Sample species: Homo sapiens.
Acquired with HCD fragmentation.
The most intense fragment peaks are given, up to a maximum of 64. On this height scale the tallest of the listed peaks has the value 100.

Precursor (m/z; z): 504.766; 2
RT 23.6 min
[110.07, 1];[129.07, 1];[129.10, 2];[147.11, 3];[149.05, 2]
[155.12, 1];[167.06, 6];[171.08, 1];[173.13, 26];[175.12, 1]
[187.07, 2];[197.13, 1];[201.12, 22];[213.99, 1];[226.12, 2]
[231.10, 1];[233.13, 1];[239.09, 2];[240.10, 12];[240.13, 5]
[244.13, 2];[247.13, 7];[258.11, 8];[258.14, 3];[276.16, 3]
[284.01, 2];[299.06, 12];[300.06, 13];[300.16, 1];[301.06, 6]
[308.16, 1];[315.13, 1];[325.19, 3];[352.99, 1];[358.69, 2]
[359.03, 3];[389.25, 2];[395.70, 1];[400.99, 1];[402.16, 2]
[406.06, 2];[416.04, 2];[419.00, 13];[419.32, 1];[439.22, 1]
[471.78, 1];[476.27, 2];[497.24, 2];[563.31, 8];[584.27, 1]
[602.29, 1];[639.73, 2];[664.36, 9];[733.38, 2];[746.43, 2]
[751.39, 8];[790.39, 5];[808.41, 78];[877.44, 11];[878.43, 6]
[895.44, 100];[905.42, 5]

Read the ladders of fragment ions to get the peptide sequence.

The precursor is at m/z 504.766, its charge is 2+, and its neutral mass is 1007.517 Da.

The y series is read from the C-terminus and starts from water plus a proton (19.018):
y1 147.11: +128.09 = K
y2 276.16: +129.05 = E
y3 389.25: +113.09 = L/I
y4 476.27: +87.02 = S
y5 563.31: +87.04 = S
y6 664.36: +101.05 = T
y7 751.39: +87.03 = S
y8 808.41: +57.02 = G
y9 895.44: +87.03 = S
What is left from the last y ion to MH+: 113.08 = L/I

The b series is read from the N-terminus and starts from a proton (1.007):
b2 201.12: +200.11 = possibly L/I + S, or T + V
b3 258.14: +57.02 = G
b ion 733.38: +475.24 = unidentified residues
From the final b ion to the whole peptide (MH+ minus water): 257.13 = possibly A + W, or E + K, or R + T

Calculated mass 1007.514 Da; matched peptide ISGSTSSIEK. The ladders do not distinguish L from I.

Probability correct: 0.99
Ion assignments: {"y1-H2O": 129.10, "y1": 147.11, "a2": 173.13, "b2": 201.12, "b3-H2O": 240.13, "b3": 258.14, "y2": 276.16, "y3": 389.25, "y8-H2O^2": 395.70, "y9-H2O^2": 439.22, "y4": 476.27, "y5": 563.31, "b7-H2O": 602.29, "y6": 664.36, "b8": 733.38, "y7": 751.39, "y8-H2O": 790.39, "y8": 808.41, "y9-H2O": 877.44, "y9": 895.44}